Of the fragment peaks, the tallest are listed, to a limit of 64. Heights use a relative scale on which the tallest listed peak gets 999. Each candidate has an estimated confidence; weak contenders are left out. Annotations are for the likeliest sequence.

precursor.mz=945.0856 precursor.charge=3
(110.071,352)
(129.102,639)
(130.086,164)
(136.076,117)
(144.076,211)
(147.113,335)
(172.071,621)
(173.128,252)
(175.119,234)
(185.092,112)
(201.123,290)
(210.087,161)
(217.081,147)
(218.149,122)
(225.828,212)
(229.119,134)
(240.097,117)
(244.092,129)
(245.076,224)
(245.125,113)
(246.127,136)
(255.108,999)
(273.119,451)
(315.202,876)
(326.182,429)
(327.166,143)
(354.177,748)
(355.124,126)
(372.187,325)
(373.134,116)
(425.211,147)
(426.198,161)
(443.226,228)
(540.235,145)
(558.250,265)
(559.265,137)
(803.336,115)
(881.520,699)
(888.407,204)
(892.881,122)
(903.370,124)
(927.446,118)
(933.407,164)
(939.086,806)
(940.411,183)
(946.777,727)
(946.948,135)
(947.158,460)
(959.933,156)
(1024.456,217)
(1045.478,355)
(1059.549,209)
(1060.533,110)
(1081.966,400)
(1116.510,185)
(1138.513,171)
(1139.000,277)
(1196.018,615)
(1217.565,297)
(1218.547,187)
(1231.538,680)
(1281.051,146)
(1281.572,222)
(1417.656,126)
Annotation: 129.102 y1-H2O | 130.086 y1-NH3 | 144.076 a2 | 147.113 y1 | 172.071 b2 | 201.123 y2-NH3 | 217.081 int DE-CO | 218.149 y2 | 229.119 int DL | 244.092 int QD | 245.076 int DE | 245.125 a3 | 255.108 b3-H2O | 273.119 b3 | 315.202 y3 | 354.177 b4-H2O | 355.124 int DEQ-H2O | 372.187 b4 | 373.134 int DEQ | 425.211 b5-H2O | 443.226 b5 | 540.235 b6-H2O | 558.250 b6 | 559.265 y5 | 803.336 y7 | 939.086 p-H2O^3 | 959.933 y18^2 | 1024.456 y19^2 | 1045.478 y10 | 1081.966 y20^2 | 1116.510 y11 | 1138.513 y21^2 | 1196.018 y22^2 | 1217.565 y12 | 1231.538 y23^2
Peptide call: [Carbamidomethyl]-GGTVADLDEQDEETVTAGGKEDEDPAK
Assignment confidence: moderate
Neutral mass: 2832.235 Da

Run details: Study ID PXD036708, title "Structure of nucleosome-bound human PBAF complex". Sampled organism(s): Homo sapiens. The sample: strain: Expi293F; material: purified recombinant PBAF complex bound to acetylated nucleosome; treatment: DSS cross-linking with ADP-BeF3. Enzyme: trypsin. Note that the data were acquired on Q Exactive with HCD fragmentation.